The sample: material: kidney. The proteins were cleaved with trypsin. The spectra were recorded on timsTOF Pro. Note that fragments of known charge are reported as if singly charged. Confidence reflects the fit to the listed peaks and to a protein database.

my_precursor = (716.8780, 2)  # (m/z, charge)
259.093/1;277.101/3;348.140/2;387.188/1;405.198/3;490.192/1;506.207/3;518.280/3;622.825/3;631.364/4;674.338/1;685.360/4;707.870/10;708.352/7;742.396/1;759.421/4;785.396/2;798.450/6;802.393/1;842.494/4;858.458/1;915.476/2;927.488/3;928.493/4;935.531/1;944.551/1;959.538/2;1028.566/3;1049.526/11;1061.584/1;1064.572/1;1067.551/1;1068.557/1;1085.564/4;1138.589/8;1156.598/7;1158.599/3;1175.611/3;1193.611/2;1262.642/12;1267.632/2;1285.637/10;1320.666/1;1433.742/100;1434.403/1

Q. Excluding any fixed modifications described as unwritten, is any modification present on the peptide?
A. Yes. Mods: lactylation on K6.

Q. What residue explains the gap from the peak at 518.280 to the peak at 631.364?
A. Gap of 113.084 observed, consistent with residue mass 113.084 for leucine or isoleucine (L/I).

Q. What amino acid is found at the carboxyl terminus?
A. Lysine (K).

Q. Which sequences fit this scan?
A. GISDTK(+72.02)QLIEEK (good, 90%)

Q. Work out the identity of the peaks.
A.
* 405.198 = y3
* 518.280 = y4
* 631.364 = y5
* 759.421 = y6
* 959.538 = y7
* 1175.611 = y9
* 1262.642 = y10
* 674.338 = b6
* 802.393 = b7
* 915.476 = b8
* 1028.566 = b9
* 387.188 = y3-H2O
* 742.396 = y6-NH3
* 622.825 = y10-H2O²⁺
* 707.870 = parent-H2O²⁺

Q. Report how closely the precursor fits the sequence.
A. The calculated m/z is 716.8801, so the error is -3.0 ppm.

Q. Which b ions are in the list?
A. b6, b7, b8 and b9.

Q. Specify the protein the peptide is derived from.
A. Kynurenine/alpha-aminoadipate aminotransferase, mitochondrial (Aadat, Q9WVM8), residues 362 to 373.